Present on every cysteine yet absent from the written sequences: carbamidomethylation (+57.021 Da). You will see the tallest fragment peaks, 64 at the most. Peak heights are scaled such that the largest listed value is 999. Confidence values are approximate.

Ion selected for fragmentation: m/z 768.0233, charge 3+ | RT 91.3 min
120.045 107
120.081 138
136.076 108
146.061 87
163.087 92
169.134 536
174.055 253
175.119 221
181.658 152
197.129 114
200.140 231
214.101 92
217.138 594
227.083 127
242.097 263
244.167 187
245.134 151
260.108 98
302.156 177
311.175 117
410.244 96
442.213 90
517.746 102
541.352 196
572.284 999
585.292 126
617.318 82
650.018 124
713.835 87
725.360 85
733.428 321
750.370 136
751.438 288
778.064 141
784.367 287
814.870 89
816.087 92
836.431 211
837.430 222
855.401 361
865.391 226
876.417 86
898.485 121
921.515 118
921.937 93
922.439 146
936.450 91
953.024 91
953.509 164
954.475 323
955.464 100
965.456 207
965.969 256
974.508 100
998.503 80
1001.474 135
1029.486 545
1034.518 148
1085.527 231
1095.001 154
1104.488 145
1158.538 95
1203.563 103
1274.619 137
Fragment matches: 175.119: y1, 572.284: y5, 784.367: y7, 855.401: y8, 954.475: y9, 1085.527: y10, 713.835: y13 2+, 814.870: y15 2+, 865.391: y16 2+, 921.937: y17 2+, 965.456: y18 2+, 1029.486: y20 2+, 1095.001: y21 2+, 245.134: b2, 302.156: b3, 876.417: b9, 936.450: y9-H2O, 442.213: b5-H2O, 217.138: a2, 260.108: internal-MGA, 120.081: immonium F, 922.439: y17 2+ isotope
Match: IMGASITSDGFHMVAPDPNGER 0.99
Mods: none
Molecular formula: C97H152N28O33S2
Precursor mass error: -1.6 ppm
Bonds covered: 14 of 21
Protein's organism: Mycobacterium tuberculosis
Measured neutral mass: 2301.048 Da
Order taken from the database: S8-D9, G10-H12, P16-D17, P18-E21

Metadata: Sample organism: Mycobacterium tuberculosis H37Rv. The proteins were cleaved with trypsin. Spectra were acquired on Orbitrap Eclipse.